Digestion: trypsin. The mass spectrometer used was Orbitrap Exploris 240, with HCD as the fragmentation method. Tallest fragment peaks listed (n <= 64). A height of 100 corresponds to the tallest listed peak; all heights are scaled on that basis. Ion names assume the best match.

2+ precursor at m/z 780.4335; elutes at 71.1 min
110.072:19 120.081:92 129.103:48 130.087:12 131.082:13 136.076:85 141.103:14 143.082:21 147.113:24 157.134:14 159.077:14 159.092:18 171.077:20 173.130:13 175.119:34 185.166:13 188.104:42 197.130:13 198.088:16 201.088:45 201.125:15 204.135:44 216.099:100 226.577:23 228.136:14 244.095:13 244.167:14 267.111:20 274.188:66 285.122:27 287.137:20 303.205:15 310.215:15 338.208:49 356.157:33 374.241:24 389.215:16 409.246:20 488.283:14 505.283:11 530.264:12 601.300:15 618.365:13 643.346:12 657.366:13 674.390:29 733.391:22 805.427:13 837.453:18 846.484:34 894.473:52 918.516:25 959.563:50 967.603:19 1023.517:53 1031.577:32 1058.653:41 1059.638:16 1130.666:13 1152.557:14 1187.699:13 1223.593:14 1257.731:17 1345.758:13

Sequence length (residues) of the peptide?
Residue count: 15.

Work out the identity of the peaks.
y1-H2O: 129.10
y1-NH3: 130.09
y1: 147.11
a2: 188.10
b2-H2O: 198.09
y2: 204.14
b2: 216.10
int AVG: 228.14
b3-H2O: 285.12
int SAQ: 287.14
y3: 303.21
b4-H2O: 356.16
y4: 374.24
y5: 505.28
b6: 601.30
y6: 618.37
y7: 733.39
y8: 846.48
y9: 959.56
y12: 1257.73

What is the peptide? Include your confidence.
NTSAQVILDLMAVGK
Match probability: 99%

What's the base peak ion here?
The m/z 216.099 peak is b2, meaning the first 2 residues (NT), charge 1+.

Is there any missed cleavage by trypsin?
No missed cleavages.

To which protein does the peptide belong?
Peroxisomal fatty acid beta-oxidation multifunctional protein AIM1 (AIM1, Q9ZPI6), residues 464 to 478 (shared; other genes: 1).

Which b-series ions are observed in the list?
b2 and b6.